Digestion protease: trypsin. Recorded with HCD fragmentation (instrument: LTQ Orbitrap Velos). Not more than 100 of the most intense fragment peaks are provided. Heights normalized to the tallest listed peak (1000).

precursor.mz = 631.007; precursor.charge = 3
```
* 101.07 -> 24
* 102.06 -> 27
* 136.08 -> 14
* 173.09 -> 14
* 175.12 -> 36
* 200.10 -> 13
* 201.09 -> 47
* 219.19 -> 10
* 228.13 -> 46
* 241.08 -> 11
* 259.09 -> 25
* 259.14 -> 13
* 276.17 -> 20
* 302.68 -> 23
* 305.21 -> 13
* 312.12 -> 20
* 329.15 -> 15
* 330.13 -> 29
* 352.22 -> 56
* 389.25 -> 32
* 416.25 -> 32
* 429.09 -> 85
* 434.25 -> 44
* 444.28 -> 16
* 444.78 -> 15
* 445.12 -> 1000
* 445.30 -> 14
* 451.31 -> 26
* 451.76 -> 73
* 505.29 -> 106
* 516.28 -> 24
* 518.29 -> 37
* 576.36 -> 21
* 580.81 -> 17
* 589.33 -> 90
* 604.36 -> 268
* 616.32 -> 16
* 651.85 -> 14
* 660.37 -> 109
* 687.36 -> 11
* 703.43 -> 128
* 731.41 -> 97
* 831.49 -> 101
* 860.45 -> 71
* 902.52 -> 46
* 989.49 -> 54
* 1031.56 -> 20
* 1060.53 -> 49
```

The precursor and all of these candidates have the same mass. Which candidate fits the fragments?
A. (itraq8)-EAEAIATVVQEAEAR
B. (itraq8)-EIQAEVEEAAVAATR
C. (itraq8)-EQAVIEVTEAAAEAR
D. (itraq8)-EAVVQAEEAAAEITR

Choice D, (itraq8)-EAVVQAEEAAAEITR. How many b and y ions does each candidate match? 3 for A, 3 for B, 3 for C and 17 for D.

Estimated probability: 99%
Peak identities: 101.07 -> immonium Q | 102.06 -> immonium E | 173.09 -> internal AE-CO | 175.12 -> y1 | 200.10 -> internal QA | 201.09 -> internal AE | 228.13 -> internal VQ | 241.08 -> internal EE-H2O | 259.09 -> internal EE | 259.14 -> y2-NH3 | 276.17 -> y2 | 305.21 -> intact tag | 312.12 -> internal AEE-H2O | 329.15 -> internal QAE | 330.13 -> internal AEE | 389.25 -> y3 | 434.25 -> b1 | 505.29 -> b2 | 518.29 -> y4 | 576.36 -> a3 | 589.33 -> y5 | 604.36 -> b3 | 660.37 -> y6 | 703.43 -> b4 | 731.41 -> y7 | 831.49 -> b5 | 860.45 -> y8 | 902.52 -> b6 | 989.49 -> y9 | 1031.56 -> b7 | 1060.53 -> y10